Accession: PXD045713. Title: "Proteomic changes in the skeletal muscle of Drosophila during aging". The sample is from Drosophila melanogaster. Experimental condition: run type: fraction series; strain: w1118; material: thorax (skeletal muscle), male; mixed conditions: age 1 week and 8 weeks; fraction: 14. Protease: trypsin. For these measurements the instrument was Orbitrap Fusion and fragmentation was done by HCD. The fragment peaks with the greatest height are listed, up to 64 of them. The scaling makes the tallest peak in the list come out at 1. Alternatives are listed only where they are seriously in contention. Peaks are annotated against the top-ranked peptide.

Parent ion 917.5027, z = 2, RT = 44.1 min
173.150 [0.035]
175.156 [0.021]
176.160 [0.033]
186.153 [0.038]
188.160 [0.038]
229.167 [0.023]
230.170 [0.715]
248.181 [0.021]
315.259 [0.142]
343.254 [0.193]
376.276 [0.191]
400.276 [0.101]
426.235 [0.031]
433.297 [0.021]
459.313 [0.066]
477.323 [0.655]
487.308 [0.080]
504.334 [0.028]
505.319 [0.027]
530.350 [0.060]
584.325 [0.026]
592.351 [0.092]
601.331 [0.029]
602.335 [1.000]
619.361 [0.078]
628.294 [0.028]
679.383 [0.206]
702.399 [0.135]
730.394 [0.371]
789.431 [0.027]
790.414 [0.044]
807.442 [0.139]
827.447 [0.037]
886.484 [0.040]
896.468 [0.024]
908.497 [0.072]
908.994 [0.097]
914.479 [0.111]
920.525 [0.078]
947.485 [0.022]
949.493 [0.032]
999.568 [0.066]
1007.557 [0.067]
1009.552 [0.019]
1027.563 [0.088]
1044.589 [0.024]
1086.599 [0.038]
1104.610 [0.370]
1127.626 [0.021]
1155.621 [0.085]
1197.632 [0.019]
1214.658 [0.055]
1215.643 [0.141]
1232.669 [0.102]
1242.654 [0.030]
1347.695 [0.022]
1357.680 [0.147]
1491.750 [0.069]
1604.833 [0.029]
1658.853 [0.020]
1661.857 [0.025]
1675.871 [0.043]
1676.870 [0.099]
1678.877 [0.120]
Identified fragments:
y1 +K(tmt) 376.276
y2 +T 477.323
y3 +D 592.351
y4 +S 679.383
y5 +Q 807.442
y6 +L 920.525
y7 +S 1007.557
y8 +P 1104.610
y9 +Q 1232.669
y10 +D 1347.695
y12 +GS 1491.750
b1 +(tmt)-L 343.254
b2 +G 400.276
b3 +S 487.308
b4 +D 602.335
b5 +Q 730.394
b6 +P 827.447
b7 +S 914.479
b8 +L 1027.563
b9 +Q 1155.621
b10 +S 1242.654
b11 +D 1357.680
y5-H2O 789.431
y5-NH3 790.414
y8-H2O 1086.599
y9-H2O 1214.658
y9-NH3 1215.643
b4-H2O 584.325
b7-H2O 896.468
b8-H2O 1009.552
a1 315.259
a3 459.313
a5 702.399
a7 886.484
a8 999.568
a9 1127.626
prec-H2O(2+) 908.497
prec-NH3(2+) 908.994
internal QPSL 426.235
internal PSLQSD 628.294
whole tag 230.170
Best match: (tmt)-LGSDQPSLQSDTK(tmt), 99%
PTMs: a TMT 6/10/11-plex tag on the N-terminus and a TMT 6/10/11-plex tag on K13
Elemental formula: C72[13C]8H134N18[15N]2O28
Calculated mass: 1832.9886 Da
Precursor mass error: +1.3 ppm
Cleavages seen: 12 of 12
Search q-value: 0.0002
Measured neutral mass: 1832.991 Da
Stretches of unproven order: none